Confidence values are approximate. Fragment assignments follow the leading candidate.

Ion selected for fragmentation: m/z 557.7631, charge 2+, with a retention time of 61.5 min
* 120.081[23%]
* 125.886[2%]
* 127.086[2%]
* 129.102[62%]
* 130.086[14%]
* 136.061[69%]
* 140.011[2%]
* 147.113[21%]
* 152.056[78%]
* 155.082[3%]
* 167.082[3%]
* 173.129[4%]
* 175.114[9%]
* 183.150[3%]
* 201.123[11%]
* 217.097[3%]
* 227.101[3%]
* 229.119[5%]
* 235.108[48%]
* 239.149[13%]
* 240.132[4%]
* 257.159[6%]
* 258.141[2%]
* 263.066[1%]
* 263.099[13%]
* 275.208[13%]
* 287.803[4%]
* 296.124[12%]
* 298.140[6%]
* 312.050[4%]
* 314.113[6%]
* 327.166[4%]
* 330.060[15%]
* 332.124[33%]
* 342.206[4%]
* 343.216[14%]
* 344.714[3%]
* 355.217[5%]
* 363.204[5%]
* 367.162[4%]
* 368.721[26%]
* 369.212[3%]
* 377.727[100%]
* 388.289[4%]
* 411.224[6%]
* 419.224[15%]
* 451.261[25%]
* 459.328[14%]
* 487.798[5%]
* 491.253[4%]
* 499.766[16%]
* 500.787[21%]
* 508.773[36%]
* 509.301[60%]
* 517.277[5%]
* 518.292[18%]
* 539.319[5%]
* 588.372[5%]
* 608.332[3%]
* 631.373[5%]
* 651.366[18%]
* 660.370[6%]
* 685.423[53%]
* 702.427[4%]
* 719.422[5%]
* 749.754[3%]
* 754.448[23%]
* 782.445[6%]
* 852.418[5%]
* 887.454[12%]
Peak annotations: 377.727 [y7-H3PO4^2]; 129.102 [y1-H2O]; 685.423 [y6]; 235.108 [a2]; 508.773 [precursor-H3PO4^2]; 332.124 [b3-H3PO4]; 451.261 [y8-H3PO4^2]; 120.081 [imm F]; 754.448 [y7-H3PO4]; 147.113 [y1]; 130.086 [y1-NH3]; 459.328 [y4]; 343.216 [y6^2]; 275.208 [y2]; 263.099 [b2]; 298.140 [int. PEA]; 411.224 [int. PEAL]; 539.319 [int. PEALK]; 852.418 [y7]; 588.372 [y5]; 388.289 [y3]; 227.101 [int. PE]
Top hit: DFS[+79.9663]PEALKK, very strong, 99%
Calculated monoisotopic mass: 1113.5107 Da | Error: +0.8 ppm | Bond coverage: 7 of 8 | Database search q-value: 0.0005 | From protein: Eukaryotic translation initiation factor 3 subunit H (EIF3H, O15372) | Residues: 181-189 | Measured neutral mass: 1113.512 Da

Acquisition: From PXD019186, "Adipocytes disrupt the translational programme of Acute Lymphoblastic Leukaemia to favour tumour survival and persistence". Sample origin: Homo sapiens. Cleaved with trypsin. Spectra were acquired on Q Exactive.